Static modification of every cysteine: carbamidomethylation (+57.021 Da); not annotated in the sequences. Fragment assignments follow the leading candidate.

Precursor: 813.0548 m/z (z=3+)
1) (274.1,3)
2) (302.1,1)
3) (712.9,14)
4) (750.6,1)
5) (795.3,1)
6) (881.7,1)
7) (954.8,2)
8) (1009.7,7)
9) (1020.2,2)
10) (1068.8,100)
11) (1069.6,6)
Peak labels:
954.8 → y17++
1068.8 → y19++
302.1 → b3
274.1 → a3
712.9 → b13++ or y19+++
Best hit: ATELNNAMHSLQNGINDETQTK[Label:13C(6)15N(2)], tentative, 60% / something unlisted, tentative, 40%
Neutral mass: 2436.143 Da

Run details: Biological source: Staphylococcus aureus subsp. aureus str. Newman. Protease for the digest: trypsin. MS2 resolution: low (0.5 m/z tolerance).